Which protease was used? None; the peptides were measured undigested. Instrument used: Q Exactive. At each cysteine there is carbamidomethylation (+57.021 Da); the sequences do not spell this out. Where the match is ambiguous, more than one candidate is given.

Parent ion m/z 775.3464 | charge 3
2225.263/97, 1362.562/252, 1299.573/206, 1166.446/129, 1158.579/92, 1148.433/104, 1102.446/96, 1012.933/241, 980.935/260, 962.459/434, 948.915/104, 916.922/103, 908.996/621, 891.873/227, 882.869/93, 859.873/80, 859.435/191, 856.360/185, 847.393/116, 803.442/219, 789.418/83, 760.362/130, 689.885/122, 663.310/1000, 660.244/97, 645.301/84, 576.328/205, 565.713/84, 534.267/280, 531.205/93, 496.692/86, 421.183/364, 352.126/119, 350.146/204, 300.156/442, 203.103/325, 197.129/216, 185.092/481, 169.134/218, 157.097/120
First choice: YPDM(ox)HSSSASSPVPDHALEPSP
Chance of being right: 90%
Modified residues: oxidation on M4 | Calculated monoisotopic mass: 2323.0063 Da | Share of listed intensity explained: 62% | Cleavages seen: 8 of 21 | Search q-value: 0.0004 | Protein match: SEC24 homolog B, COPII coat complex component (Sec24b, Q80ZX0) | Position in protein: 400-421 | Stretches of unproven order: Y1-H5, S6-A9, P12-V13, P14-H16, L18-E19, S21-P22
Peak annotations: 663.310 -> PDHALE internal; 185.092 -> y2-H2O; 300.156 -> y3; 962.459 -> y9; 421.183 -> PDHA internal; 203.103 -> y2; 534.267 -> PDHAL internal; 1362.562 -> b13; 1012.933 -> b19^2; 891.873 -> b17^2; 350.146 -> PDH internal; 856.360 -> b16^2; 1166.446 -> b11; 847.393 -> y8-H2O; 1148.433 -> b11-H2O; 660.244 -> b5; 1102.446 -> b11-CH4SO; 531.205 -> b10-H2O^2; 882.869 -> b17-H2O^2; 1158.579 -> y11; 496.692 -> b9^2